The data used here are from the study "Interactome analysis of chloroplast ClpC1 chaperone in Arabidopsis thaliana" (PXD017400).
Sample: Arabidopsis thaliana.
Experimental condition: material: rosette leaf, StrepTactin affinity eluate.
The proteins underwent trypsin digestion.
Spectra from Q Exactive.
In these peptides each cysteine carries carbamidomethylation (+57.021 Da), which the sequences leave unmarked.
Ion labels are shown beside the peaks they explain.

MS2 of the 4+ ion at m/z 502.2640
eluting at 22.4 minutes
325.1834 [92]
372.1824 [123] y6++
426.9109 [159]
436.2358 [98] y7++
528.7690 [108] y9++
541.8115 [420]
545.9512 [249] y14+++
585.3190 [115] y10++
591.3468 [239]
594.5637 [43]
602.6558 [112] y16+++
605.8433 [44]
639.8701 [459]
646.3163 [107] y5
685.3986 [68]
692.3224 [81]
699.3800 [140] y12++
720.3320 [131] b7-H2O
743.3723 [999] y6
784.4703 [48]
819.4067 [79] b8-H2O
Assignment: EAGITHEVLNAKPENVER (0.90)
Formula: C85H140N26O30
Theoretical neutral mass: 2005.0229 Da
Measured neutral mass: 2005.027 Da
Residues the ladder does not order: E1-A2, G3-I4, T5-H6, E7-V8, N10-A11, E14-R18